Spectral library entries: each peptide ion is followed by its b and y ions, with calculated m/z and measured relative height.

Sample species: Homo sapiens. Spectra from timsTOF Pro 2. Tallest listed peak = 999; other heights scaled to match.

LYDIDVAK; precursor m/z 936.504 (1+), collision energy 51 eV
<pre>
317.218: 490 "y3",
392.182: 358 "b3",
432.245: 450 "y4",
545.329: 362 "y5",
620.293: 720 "b5",
660.356: 999 "y6",
719.361: 304 "b6",
790.398: 274 "b7",
823.420: 250 "y7"
</pre>

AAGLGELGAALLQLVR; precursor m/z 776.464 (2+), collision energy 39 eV
<pre>
274.187: 385 "y2",
370.208: 179 "b5",
387.271: 210 "y3",
499.251: 247 "b6",
515.330: 323 "y4",
612.335: 168 "b7",
628.414: 345 "y5",
669.357: 195 "b8",
740.394: 111 "b9",
741.498: 151 "y6",
811.431: 212 "b10",
812.535: 452 "y7",
883.572: 133 "y8",
924.515: 138 "b11",
940.594: 999 "y9",
1037.599: 94 "b12",
1053.678: 240 "y10",
1182.720: 271 "y11",
1239.742: 164 "y12",
1409.848: 170 "y14"
</pre>

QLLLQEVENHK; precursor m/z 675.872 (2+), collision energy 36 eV
<pre>
242.150: 487 "b2",
284.172: 613 "y2",
355.234: 512 "b3",
398.215: 594 "y3",
468.318: 468 "b4",
527.257: 582 "y4",
596.377: 619 "b5",
626.326: 461 "y5",
755.368: 639 "y6",
883.427: 999 "y7",
996.511: 386 "y8",
1109.595: 898 "y9",
1204.632: 468 "b10",
1222.679: 500 "y10"
</pre>

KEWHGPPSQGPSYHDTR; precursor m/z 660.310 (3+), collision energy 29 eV
<pre>
391.194: 845 "y3",
416.709: 789 "b7^2",
438.204: 771 "y7^2",
444.224: 623 "b3",
528.253: 672 "y4",
581.283: 771 "b4",
638.305: 635 "b5",
699.823: 999 "y13^2",
735.357: 364 "b6",
852.382: 444 "b15^2",
875.401: 679 "y7",
919.442: 839 "b8",
932.422: 358 "y8",
1060.481: 506 "y9",
1147.513: 512 "y10"
</pre>

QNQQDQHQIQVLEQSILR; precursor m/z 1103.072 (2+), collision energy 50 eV
<pre>
243.109: 824 "b2",
288.203: 999 "y2",
742.311: 616 "b6",
745.420: 583 "y6",
957.573: 858 "y8",
1085.631: 458 "y9",
1198.715: 575 "y10",
1326.774: 441 "y11"
</pre>

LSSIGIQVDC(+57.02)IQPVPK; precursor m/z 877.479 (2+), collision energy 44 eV
<pre>
343.234: 953 "y3",
440.287: 526 "y4",
458.261: 690 "b5",
568.345: 486 "y5",
571.345: 683 "b6",
798.472: 717 "b8",
841.460: 999 "y7",
956.487: 880 "y8",
1055.555: 579 "y9",
1183.614: 500 "y10",
1296.698: 342 "y11",
1353.719: 703 "y12"
</pre>

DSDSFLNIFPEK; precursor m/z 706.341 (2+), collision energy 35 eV
<pre>
373.208: 422 "y3",
520.277: 731 "y4",
552.194: 666 "b5",
747.404: 894 "y6",
860.488: 723 "y7",
892.405: 950 "b8",
1007.556: 325 "y8",
1094.588: 999 "y9"
</pre>

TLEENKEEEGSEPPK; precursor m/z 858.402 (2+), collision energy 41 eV
<pre>
341.218: 757 "y3",
344.182: 186 "b3",
473.224: 999 "b4",
614.314: 496 "y6",
715.362: 658 "b6",
844.405: 329 "b7",
872.400: 223 "y8",
1001.442: 335 "y9",
1102.490: 348 "b9",
1129.537: 329 "y10",
1501.665: 199 "y13"
</pre>